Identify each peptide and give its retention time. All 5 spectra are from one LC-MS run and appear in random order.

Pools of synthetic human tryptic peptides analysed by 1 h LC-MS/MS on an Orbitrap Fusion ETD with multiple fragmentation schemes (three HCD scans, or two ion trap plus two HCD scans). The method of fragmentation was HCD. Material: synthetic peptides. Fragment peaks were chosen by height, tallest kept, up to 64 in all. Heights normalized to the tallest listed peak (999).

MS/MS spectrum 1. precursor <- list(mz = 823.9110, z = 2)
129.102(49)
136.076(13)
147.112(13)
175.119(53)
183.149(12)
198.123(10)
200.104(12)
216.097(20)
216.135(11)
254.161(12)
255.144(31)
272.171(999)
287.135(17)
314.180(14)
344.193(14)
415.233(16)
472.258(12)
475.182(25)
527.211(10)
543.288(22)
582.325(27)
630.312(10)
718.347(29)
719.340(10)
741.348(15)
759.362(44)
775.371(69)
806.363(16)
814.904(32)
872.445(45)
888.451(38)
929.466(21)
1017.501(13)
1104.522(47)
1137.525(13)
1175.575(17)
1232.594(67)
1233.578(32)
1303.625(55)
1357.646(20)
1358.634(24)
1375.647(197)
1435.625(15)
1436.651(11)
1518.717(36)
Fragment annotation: 175.119 (y_1), 272.171 (y_2), 718.347 (y_6), 775.371 (y_7), 888.451 (y_8), 1017.501 (y_9), 1104.522 (y_10), 1175.575 (y_11), 1232.594 (y_12), 1303.625 (y_13), 1518.717 (y_15), 216.135 (b_2), 344.193 (b_3), 415.233 (b_4), 543.288 (b_6), 630.312 (b_7), 759.362 (b_8), 872.445 (b_9), 929.466 (b_10), 1375.647 (b_14), 254.161 (y_2-18), 255.144 (y_2-17), 198.123 (b_2-18), 741.348 (b_8-18), 1357.646 (b_14-18), 1358.634 (b_14-17), 814.904 (precursor-18^2+), 200.104 (int QA), 216.097 (int SQ), 287.135 (int SQA)
Interpretation: KSQAGASELGPFSDPR
Confidence: confident, 99%
Recorded at 29.7 min

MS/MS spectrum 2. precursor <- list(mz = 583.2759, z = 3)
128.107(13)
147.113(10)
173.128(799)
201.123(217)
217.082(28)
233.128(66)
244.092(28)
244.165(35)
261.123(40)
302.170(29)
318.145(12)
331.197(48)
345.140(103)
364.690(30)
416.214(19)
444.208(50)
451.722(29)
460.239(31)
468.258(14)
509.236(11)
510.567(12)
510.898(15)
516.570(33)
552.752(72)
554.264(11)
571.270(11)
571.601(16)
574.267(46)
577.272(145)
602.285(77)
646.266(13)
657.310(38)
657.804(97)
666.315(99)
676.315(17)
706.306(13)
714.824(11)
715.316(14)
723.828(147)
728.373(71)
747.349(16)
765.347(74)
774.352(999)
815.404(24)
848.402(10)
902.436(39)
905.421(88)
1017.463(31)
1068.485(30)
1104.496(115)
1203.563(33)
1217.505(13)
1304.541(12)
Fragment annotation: 147.113 (y_1), 244.165 (y_2), 331.197 (y_3), 468.258 (y_4), 728.373 (y_6), 364.690 (y_6^2+), 815.404 (y_7), 902.436 (y_8), 451.722 (y_8^2+), 1017.463 (y_9), 509.236 (y_9^2+), 1104.496 (y_10), 552.752 (y_10^2+), 1203.563 (y_11), 602.285 (y_11^2+), 666.315 (y_12^2+), 723.828 (y_13^2+), 774.352 (y_14^2+), 516.570 (y_14^3+), 554.264 (y_15^3+), 201.123 (b_2), 302.170 (b_3), 657.310 (y_12-18^2+), 657.804 (y_12-17^2+), 714.824 (y_13-18^2+), 715.316 (y_13-17^2+), 765.347 (y_14-18^2+), 173.128 (a_2), 577.272 (precursor-18^3+), 217.082 (int TD), 233.128 (int PY-28), 244.092 (int DQ), 261.123 (int PY), 345.140 (int TDQ), 444.208 (int TDQV)
Interpretation: SITDQVSDSSPYHSPK
Confidence: confident, 99%
Recorded at 25.2 min

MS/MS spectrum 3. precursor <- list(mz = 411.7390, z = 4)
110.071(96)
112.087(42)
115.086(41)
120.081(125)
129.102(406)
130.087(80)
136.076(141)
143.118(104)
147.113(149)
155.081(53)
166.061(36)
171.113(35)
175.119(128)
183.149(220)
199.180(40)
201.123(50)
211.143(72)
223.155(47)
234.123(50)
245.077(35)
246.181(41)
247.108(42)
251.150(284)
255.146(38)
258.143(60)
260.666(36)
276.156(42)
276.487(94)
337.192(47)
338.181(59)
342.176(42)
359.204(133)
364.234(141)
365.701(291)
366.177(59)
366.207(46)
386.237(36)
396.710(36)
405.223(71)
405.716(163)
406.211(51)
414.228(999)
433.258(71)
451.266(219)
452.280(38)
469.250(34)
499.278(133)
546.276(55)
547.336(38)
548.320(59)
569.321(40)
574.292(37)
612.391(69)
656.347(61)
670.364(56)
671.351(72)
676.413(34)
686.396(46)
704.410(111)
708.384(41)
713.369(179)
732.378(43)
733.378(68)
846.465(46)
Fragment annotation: 175.119 (y_1), 359.204 (y_3), 337.192 (y_6^2+), 365.701 (y_7^2+), 414.228 (y_8^2+), 276.487 (y_8^3+), 499.278 (y_10^2+), 251.150 (b_2), 364.234 (b_3), 451.266 (b_4), 548.320 (b_5), 704.410 (b_7), 342.176 (y_3-17), 569.321 (y_5-17), 656.347 (y_6-17), 713.369 (y_7-17), 405.223 (y_8-18^2+), 405.716 (y_8-17^2+), 433.258 (b_4-18), 686.396 (b_7-18), 223.155 (a_2), 676.413 (a_7), 143.118 (int GI-28), 155.081 (int PG), 171.113 (int GI), 183.149 (int IP-28), 201.123 (int LS), 211.143 (int IP), 338.181 (int HLS), 469.250 (int PGSAR), 110.071 (H immonium), 112.087 (R-17 immonium)
Interpretation: LHLSPVGIPGSARPSR
Confidence: confident, 99%
Recorded at 30.9 min

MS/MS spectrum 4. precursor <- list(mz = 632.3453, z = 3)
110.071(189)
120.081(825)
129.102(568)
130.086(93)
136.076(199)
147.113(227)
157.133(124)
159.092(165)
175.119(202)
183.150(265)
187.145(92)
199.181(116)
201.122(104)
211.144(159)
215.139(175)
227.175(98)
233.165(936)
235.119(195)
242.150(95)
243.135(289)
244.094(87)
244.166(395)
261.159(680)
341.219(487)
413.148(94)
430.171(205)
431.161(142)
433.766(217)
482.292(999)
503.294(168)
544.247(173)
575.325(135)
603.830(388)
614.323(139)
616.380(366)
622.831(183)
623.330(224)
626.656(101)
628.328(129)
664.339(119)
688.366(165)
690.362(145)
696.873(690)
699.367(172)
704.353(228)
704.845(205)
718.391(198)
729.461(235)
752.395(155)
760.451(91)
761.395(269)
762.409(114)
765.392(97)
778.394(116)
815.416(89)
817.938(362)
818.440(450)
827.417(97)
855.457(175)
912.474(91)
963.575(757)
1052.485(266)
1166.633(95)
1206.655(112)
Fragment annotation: 175.119 (y_1), 616.380 (y_5), 729.461 (y_6), 433.766 (y_7^2+), 963.575 (y_8), 482.292 (y_8^2+), 575.325 (y_10^2+), 1206.655 (y_11), 603.830 (y_11^2+), 761.395 (y_13^2+), 817.938 (y_14^2+), 261.159 (b_2), 503.294 (b_4), 696.873 (b_12^2+), 688.366 (y_12-17^2+), 752.395 (y_13-18^2+), 233.165 (a_2), 199.181 (int LL-28), 215.139 (int LE-28), 227.175 (int LL), 235.119 (int PH), 243.135 (int LE), 244.094 (int GAD), 430.171 (int WGAD), 110.071 (H immonium), 120.081 (F immonium), 159.092 (W immonium), 818.440 (y_14^2+ isotope)
Interpretation: FLLEWGADPHILAKER
Confidence: confident, 99%
Recorded at 44.0 min

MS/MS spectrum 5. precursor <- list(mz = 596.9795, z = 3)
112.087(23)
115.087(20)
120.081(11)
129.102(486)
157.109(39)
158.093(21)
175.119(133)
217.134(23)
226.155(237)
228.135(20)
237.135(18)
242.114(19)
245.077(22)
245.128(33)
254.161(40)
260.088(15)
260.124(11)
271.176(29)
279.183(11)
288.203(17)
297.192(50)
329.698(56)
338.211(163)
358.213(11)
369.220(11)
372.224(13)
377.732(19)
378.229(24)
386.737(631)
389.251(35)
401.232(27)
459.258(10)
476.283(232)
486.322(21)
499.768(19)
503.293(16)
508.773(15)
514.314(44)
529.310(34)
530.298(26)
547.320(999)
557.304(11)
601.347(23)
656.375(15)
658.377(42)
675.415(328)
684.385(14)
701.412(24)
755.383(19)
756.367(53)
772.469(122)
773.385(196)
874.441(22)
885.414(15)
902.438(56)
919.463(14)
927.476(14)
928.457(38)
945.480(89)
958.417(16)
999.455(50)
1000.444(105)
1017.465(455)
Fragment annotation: 175.119 (y_1), 288.203 (y_2), 389.251 (y_3), 476.283 (y_4), 547.320 (y_5), 675.415 (y_6), 338.211 (y_6^2+), 772.469 (y_7), 386.737 (y_7^2+), 508.773 (y_9^2+), 254.161 (b_2), 401.232 (b_3), 514.314 (b_4), 601.347 (b_5), 902.438 (b_8), 1017.465 (b_9), 157.109 (y_1-18), 158.093 (y_1-17), 271.176 (y_2-17), 372.224 (y_3-17), 459.258 (y_4-17), 529.310 (y_5-18), 530.298 (y_5-17), 329.698 (y_6-17^2+), 377.732 (y_7-18^2+), 378.229 (y_7-17^2+), 499.768 (y_9-18^2+), 237.135 (b_2-17), 755.383 (b_7-18), 756.367 (b_7-17), 885.414 (b_8-17), 999.455 (b_9-18), 1000.444 (b_9-17), 486.322 (a_4), 874.441 (a_8), 217.134 (int PF-28), 226.155 (int PK), 242.114 (int AST-18), 245.077 (int DE), 245.128 (int PF), 260.088 (int SGD), 260.124 (int AST), 297.192 (int PKA), 358.213 (int PFL), 112.087 (R-17 immonium), 120.081 (F immonium)
Interpretation: RPFLSGDEDPKASTLR
Confidence: confident, 99%
Recorded at 26.1 min